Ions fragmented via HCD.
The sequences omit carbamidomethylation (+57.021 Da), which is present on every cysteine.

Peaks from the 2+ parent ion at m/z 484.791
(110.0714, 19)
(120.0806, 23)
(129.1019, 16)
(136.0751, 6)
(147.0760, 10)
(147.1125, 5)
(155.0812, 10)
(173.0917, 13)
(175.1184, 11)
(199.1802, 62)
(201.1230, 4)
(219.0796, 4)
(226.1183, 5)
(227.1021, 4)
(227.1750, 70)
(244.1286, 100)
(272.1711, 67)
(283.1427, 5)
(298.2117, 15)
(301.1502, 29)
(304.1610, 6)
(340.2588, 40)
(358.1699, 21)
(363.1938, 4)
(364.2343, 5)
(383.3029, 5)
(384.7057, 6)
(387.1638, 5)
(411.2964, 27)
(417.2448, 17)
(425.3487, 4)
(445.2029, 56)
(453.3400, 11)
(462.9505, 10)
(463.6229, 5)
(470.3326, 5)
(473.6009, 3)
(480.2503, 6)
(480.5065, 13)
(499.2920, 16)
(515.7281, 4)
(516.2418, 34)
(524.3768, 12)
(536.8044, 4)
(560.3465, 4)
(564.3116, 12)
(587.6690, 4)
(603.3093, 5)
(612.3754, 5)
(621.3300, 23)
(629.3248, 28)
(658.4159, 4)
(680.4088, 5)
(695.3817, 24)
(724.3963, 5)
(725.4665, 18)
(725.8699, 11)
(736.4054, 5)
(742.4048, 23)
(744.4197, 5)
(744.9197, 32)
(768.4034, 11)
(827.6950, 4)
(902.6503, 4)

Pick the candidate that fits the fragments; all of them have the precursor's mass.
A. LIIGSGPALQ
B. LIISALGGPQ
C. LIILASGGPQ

Option: C; peptide: LIILASGGPQ.

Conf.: firm
Ions assigned:
* 147.0760 = y1
* 244.1286 = y2
* 301.1502 = y3
* 358.1699 = y4
* 445.2029 = y5
* 516.2418 = y6
* 629.3248 = y7
* 742.4048 = y8
* 227.1750 = b2
* 340.2588 = b3
* 453.3400 = b4
* 524.3768 = b5
* 226.1183 = y2-H2O
* 227.1021 = y2-NH3
* 724.3963 = y8-H2O
* 199.1802 = a2
* 425.3487 = a4
* 155.0812 = int GP
* 298.2117 = int ILA
* 411.2964 = int IILA